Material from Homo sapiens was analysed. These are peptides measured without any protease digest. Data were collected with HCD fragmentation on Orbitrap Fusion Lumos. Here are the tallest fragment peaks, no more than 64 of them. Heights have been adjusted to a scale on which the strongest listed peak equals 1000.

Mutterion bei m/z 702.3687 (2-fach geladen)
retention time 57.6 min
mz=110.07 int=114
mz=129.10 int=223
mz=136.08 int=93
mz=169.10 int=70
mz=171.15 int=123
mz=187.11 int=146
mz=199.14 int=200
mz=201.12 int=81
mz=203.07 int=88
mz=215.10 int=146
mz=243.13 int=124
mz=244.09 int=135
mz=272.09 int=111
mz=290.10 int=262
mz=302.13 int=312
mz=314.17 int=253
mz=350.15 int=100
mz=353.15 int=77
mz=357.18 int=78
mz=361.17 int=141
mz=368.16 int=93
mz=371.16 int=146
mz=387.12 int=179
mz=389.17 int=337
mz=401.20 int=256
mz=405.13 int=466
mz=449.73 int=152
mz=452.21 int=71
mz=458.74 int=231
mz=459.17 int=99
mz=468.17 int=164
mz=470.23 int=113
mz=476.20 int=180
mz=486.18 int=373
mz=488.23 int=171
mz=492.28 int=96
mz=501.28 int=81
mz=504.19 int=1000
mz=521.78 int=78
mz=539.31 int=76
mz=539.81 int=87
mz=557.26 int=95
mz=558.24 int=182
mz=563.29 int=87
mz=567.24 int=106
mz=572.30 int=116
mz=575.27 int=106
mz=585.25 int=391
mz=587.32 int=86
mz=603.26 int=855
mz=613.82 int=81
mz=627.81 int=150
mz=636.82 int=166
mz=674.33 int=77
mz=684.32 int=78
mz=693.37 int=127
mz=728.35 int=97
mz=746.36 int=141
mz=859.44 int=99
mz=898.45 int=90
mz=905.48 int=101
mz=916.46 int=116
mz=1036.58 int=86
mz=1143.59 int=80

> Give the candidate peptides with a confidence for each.
ETHLQHLGIGGEL, 99%

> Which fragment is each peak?
- 110.07: H immonium
- 243.13: y(2)-H2O
- 244.09: int(GGE)
- 350.15: b(3)-H2O
- 357.18: y(4)-H2O
- 368.16: b(3)
- 449.73: b(8)-H2O(2+)
- 458.74: b(8)(2+)
- 563.29: b(11)-H2O(2+)
- 572.30: b(11)(2+)
- 587.32: y(11)(2+)
- 627.81: b(12)-H2O(2+)
- 636.82: b(12)(2+)
- 693.37: p-H2O(2+)
- 728.35: b(6)-H2O
- 746.36: b(6)
- 859.44: b(7)
- 898.45: b(8)-H2O
- 905.48: y(9)-H2O
- 916.46: b(8)
- 1036.58: y(10)
- 1143.59: b(11)

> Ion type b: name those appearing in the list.
b3, b6, b7, b8, b11 and b12.

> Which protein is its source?
Atypical kinase COQ8A, mitochondrial (COQ8A, Q8NI60), residues 24 to 36.